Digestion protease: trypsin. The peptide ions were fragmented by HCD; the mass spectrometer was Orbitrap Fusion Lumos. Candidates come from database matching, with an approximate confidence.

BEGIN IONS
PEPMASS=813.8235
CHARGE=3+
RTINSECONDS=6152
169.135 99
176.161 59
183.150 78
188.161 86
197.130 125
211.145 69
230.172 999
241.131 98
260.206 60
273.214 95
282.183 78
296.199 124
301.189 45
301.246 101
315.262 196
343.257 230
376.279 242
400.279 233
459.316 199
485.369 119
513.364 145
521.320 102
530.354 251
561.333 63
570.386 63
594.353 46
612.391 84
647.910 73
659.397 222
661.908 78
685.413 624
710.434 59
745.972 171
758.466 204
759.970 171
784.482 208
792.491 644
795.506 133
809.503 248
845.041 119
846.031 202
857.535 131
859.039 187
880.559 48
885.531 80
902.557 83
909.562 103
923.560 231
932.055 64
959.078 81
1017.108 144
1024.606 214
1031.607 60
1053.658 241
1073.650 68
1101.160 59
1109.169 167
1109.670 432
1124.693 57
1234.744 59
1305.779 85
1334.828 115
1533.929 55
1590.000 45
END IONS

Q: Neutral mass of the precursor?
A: Neutral mass = 3 × (m/z − 1.00728) = 2438.449 Da.

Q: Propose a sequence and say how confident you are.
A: (tmt)-LGIGDVTRPLAPVVVEAM(ox)K(tmt)
Reliability: secure, 99%
Other candidates: none

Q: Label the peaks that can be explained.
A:
cleaved tag 230.17
internal-PLA 282.18
internal-PVV 296.20
a(1)+ 315.26
b(1)+ 343.26
y(1)+ 376.28
b(2)+ 400.28
y(2)-CH4SO+ 459.32
a(3)+ 485.37
b(3)+ 513.36
b(8)++ 521.32
y(3)-CH4SO+ 530.35
b(9)-NH3++ 561.33
b(4)+ 570.39
y(3)+ 594.35
y(4)-CH4SO+ 659.40
b(11)++ 661.91
b(5)+ 685.41
b(12)++ 710.43
y(5)-CH4SO+ 758.47
b(13)++ 759.97
b(6)+ 784.48
p-CH4SO+++ 792.49
b(14)++ 809.50
a(7)+ 857.54
b(15)++ 859.04
b(7)+ 885.53
b(16)++ 923.56
b(17)++ 959.08
b(8)-NH3+ 1024.61
y(8)-CH4SO+ 1053.66
y(9)-CH4SO+ 1124.69
b(10)-NH3+ 1234.74
b(11)-NH3+ 1305.78
y(11)-CH4SO+ 1334.83